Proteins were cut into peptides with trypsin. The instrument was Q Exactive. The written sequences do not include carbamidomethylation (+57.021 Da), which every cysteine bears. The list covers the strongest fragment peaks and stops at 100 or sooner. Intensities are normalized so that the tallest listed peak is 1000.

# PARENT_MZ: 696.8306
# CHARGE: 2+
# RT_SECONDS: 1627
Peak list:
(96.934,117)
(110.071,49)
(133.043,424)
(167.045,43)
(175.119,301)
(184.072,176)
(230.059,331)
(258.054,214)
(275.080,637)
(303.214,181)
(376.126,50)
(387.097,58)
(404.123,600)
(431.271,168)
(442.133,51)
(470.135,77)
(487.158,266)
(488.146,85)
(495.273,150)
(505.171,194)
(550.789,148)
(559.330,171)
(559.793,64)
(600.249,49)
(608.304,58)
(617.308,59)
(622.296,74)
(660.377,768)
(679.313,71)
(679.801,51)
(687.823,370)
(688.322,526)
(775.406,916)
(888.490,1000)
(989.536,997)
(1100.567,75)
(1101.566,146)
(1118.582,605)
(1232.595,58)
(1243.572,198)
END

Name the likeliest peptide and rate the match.
CNETLDTQQKR
Probability: 99%
Not ruled out: n/a

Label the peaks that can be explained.
* 175.119 = y(1)
* 303.214 = y(2)
* 431.271 = y(3)
* 559.330 = y(4)
* 660.377 = y(5)
* 775.406 = y(6)
* 888.490 = y(7)
* 989.536 = y(8)
* 495.273 = y(8)^2+
* 1118.582 = y(9)
* 559.793 = y(9)^2+
* 275.080 = b(2)
* 404.123 = b(3)
* 505.171 = b(4)
* 1100.567 = y(9)-H2O
* 550.789 = y(9)-H2O^2+
* 608.304 = y(10)-NH3^2+
* 258.054 = b(2)-NH3
* 387.097 = b(3)-NH3
* 487.158 = b(4)-H2O
* 488.146 = b(4)-NH3
* 600.249 = b(5)-H2O
* 133.043 = a(1)
* 376.126 = a(3)
* 687.823 = prec-H2O^2+
* 688.322 = prec-NH3^2+